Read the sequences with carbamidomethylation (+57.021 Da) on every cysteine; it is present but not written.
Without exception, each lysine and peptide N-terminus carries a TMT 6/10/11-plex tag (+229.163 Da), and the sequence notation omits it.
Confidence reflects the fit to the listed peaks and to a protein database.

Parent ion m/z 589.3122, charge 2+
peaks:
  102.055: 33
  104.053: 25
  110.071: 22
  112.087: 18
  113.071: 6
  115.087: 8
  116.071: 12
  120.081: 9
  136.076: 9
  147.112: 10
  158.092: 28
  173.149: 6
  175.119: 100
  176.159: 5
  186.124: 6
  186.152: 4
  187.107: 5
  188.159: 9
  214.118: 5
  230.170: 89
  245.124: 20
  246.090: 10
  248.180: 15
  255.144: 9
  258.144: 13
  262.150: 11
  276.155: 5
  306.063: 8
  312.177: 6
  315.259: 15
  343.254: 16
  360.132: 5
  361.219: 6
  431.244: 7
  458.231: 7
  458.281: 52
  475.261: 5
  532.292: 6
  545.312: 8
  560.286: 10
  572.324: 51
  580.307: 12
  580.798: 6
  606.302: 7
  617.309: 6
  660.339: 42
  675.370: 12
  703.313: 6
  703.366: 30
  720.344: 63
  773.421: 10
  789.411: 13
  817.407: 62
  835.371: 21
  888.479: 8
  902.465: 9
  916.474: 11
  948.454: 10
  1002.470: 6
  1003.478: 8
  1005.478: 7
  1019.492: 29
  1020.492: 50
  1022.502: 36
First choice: LDNMNVSR (99%)
Modified residues: only the fixed ones; Precursor error: -2.2 ppm; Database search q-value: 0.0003; Taxon: Mus musculus
Annotation:
y1 175.119
whole tag 230.170
y6 720.344
b5 817.407
b2 458.281
b3 572.324
b4 703.366
y1-NH3 158.092
M immonium 104.053
y7 835.371
y2-NH3 245.124
R-NH3 immonium 112.087
b1 343.254
a1 315.259
a5 789.411
a4 675.370
prec-H2O++ 580.307
b6 916.474
y2 262.150
int. NM 246.090
a6 888.479
y5 606.302
y4-NH3 458.231
y3 361.219
prec-NH3++ 580.798
y6-NH3 703.313
int. NV-CO 186.124
int. NMN 360.132
int. VS 187.107
y4 475.261
int. NV 214.118

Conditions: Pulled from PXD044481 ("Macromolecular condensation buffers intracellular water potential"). The sample was obtained from Mus musculus. Sample details: material: primary lung fibroblasts; tmt channels: control, hypoosmotic, hyperosmotic, low temperature, high temperature (duplicates) mixed in one run. Digested with trypsin. Which instrument and fragmentation? Q Exactive and HCD.